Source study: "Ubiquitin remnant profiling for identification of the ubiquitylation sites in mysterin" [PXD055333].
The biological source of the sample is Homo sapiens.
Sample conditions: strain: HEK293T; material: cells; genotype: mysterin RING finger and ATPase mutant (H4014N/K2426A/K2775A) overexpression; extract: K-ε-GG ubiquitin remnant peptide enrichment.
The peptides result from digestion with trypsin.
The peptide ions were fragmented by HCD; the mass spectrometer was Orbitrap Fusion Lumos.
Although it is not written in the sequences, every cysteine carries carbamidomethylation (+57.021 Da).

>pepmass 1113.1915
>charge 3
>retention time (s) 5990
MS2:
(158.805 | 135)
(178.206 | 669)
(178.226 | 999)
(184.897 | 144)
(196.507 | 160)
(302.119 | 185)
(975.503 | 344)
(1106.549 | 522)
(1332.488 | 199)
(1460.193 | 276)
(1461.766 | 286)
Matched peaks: 975.503 = y8 | 1106.549 = y9 | 1461.766 = y11 | 1460.193 = y24++ | 302.119 = b3-H2O | 1332.488 = b12-NH3
Best candidate: M[Oxidation]ATVWDEAEQDGIGEEVLK[GG]MSTEEIIQR (0.60); alternatively anything else (0.40)
Precursor neutral mass: 3336.553 Da